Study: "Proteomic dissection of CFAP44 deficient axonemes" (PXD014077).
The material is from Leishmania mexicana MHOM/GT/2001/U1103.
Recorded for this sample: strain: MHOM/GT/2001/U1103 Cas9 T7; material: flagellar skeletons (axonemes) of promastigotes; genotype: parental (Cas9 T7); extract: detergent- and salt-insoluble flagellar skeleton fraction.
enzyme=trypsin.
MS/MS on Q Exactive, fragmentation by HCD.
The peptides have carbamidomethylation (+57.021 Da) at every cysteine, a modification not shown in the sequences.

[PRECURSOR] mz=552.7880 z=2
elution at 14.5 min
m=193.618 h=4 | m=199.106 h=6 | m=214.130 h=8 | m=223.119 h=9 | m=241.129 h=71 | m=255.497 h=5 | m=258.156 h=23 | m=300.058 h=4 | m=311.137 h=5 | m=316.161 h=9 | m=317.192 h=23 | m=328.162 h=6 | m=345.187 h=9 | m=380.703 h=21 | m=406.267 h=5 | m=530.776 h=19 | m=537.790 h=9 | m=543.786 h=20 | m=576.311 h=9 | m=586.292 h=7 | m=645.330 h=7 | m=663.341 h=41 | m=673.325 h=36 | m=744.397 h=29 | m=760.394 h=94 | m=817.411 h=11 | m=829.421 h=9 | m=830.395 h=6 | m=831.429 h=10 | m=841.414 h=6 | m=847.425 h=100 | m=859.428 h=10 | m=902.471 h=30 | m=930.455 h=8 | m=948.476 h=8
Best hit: TRSPSGSVSAR (prob. 0.90)
Mods: none | Elemental formula: C43H77N17O17 | Calculated monoisotopic mass: 1103.5683 Da | Precursor mass error: -6.2 ppm | Cleavages seen: 8 of 10 | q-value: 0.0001 | Protein match: Flagellum targeting protein kharon1 (LMXM_36_5850, E9AU20) | Residues: 394-404 | Protein's organism: Leishmania mexicana | Residues whose order the peaks leave open: T1-R2, V8-S9
Ions assigned: b_2-NH3 at 241.129 | b_2 at 258.156 | y_3-NH3 at 316.161 | a_3 at 317.192 | b_3-NH3 at 328.162 | b_3 at 345.187 | y_8²⁺ at 380.703 | precursor-H2O²⁺ at 543.786 | y_6 at 576.311 | b_6 at 586.292 | y_7-H2O at 645.330 | y_7 at 663.341 | b_7 at 673.325 | y_8 at 760.394 | y_9-H2O at 829.421 | y_9-NH3 at 830.395 | a_9 at 831.429 | b_9-H2O at 841.414 | y_9 at 847.425 | b_9 at 859.428 | a_10 at 902.471 | b_10 at 930.455